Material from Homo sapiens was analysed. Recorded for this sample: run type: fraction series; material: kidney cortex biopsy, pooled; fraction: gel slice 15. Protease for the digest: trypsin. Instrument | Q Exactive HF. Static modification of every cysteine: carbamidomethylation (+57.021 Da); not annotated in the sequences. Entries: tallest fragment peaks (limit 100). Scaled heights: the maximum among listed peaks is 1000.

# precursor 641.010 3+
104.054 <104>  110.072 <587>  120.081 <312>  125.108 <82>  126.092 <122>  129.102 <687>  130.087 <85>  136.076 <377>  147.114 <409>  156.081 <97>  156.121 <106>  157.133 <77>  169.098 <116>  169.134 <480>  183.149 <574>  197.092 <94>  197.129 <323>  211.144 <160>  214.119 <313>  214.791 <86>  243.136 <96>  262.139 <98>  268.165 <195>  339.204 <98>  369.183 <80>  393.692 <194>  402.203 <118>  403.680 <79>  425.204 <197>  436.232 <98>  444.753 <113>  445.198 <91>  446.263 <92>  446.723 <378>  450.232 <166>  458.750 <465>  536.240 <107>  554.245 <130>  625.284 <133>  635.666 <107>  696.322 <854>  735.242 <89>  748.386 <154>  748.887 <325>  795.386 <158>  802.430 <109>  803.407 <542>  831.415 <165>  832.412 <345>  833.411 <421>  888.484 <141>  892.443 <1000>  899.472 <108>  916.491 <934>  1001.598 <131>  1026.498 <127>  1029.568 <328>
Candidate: (+42.01)-KFAREEIIPVAAEYDK
Confidence: low, 50%
Competing matches: K(+42.01)FAREEIIPVAAEYDK - very low, 20%
The peaks do not settle the modification site.
Identified fragments for the first candidate:
m/z 120.081: imm. F
m/z 129.102: y1-H2O
m/z 130.087: y1-NH3
m/z 136.076: imm. Y
m/z 147.114: y1
m/z 169.134: internal PV-CO
m/z 183.149: internal IP-CO
m/z 197.129: internal PV
m/z 211.144: internal IP
m/z 243.136: internal EI
m/z 262.139: y2
m/z 268.165: internal PVA
m/z 339.204: internal PVAA
m/z 393.692: b6-NH3++
m/z 402.203: b6++
m/z 425.204: y3
m/z 446.723: y8++
m/z 450.232: b7-NH3++
m/z 458.750: b7++
m/z 536.240: y4-H2O
m/z 554.245: y4
m/z 625.284: y5
m/z 696.322: y6
m/z 795.386: y7
m/z 802.430: y14++
m/z 803.407: b6
m/z 892.443: y8
m/z 899.472: b7-NH3
m/z 916.491: b7
m/z 1029.568: b8